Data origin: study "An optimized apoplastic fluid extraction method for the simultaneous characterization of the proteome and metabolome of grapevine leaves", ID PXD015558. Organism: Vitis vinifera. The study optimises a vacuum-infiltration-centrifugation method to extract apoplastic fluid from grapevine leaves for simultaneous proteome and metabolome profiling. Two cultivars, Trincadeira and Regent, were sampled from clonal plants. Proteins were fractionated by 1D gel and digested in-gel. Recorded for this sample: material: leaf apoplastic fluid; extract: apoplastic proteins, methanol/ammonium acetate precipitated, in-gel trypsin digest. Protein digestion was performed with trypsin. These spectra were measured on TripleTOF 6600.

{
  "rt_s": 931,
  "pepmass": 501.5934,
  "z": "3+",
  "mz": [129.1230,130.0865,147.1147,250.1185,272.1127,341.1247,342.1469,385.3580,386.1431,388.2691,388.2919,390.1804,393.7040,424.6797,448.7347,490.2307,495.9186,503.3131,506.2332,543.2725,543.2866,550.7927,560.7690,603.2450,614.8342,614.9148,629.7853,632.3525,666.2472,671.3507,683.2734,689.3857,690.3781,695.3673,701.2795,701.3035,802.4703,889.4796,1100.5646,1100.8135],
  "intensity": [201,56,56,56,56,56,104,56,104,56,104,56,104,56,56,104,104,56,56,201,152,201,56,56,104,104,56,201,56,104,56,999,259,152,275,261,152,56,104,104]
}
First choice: NC[Carbamidomethyl]KPNSLGEDKIK (almost certain)
Mods: carbamidomethylation on C2
Bonds covered: 9 of 12
Assignments:
- 130.0865: y1-NH3
- 147.1147: y1
- 342.1469: b6-H2O^2
- 386.1431: b3-NH3
- 388.2919: y3
- 495.9186: prec-NH3^3
- 503.3131: y4
- 550.7927: y10^2
- 614.8342: y11^2
- 632.3525: y5
- 671.3507: y6-H2O
- 683.2734: b6-H2O
- 689.3857: y6
- 690.3781: y6 M+1
- 701.3035: b6
- 802.4703: y7
- 889.4796: y8
- 1100.5646: y10